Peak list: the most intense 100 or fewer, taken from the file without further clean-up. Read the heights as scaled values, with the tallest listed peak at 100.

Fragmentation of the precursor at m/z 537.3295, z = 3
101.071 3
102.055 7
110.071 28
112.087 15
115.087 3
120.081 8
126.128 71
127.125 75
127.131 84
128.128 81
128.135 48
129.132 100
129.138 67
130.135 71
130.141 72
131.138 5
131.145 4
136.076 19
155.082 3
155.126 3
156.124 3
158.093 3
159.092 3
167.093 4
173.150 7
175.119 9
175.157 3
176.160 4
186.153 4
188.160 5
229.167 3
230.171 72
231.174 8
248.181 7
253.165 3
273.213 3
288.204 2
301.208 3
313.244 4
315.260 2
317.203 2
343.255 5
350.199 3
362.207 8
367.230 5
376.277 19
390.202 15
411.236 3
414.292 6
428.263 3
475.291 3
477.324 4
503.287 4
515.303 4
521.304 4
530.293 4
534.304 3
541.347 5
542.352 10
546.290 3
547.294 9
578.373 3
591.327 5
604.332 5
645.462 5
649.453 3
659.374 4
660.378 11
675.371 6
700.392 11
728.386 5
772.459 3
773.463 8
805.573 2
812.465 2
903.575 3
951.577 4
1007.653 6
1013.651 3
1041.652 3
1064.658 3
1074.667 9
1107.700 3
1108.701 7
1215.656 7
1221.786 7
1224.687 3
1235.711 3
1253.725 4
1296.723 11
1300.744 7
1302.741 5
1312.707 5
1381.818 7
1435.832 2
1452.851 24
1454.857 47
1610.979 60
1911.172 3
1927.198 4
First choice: [TMT6plex]-C[Carbamidomethyl]ITAMAK[TMT6plex]K[TMT6plex] 90%
Molecular formula: C62[13C]12H131N14[15N]3O17S2
Intensity explained: 61%
Cleavages seen: 5 of 7
Protein match: Paxillin (PXN, P49023)
Protein positions: 546-553
Taxon: Homo sapiens
Precursor neutral mass: 1608.967 Da
Residues the ladder does not order: M5-K7
Peak assignments: reporter ion = 126.13; reporter ion = 127.13; reporter ion = 127.13; reporter ion = 128.13; reporter ion = 128.14; reporter ion = 129.13; reporter ion = 129.14; reporter ion = 130.14; reporter ion = 130.14; reporter ion = 131.14; reporter ion = 131.15; whole tag = 230.17; whole tag isotope = 231.17; a1 = 362.21; y1 = 376.28; b1 = 390.20; a2 = 475.29; b2 = 503.29; b3 = 604.33; b4 = 675.37; y6 = 1107.70

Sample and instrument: The sample comes from Homo sapiens. Sample conditions: strain: iPSC line with NKX2-1 GFP and SFTPC tdTomato reporters; material: iPSC-derived alveolar epithelial type 2 cells; genotype: doxycycline-inducible KRAS G12D in AAVS1; extract: whole proteome; tmt mix: doxycycline vs vehicle. Digestion enzyme: trypsin. Instrument of acquisition: Q Exactive HF-X. The software merged each recognised isotope cluster into one peak at charge 1.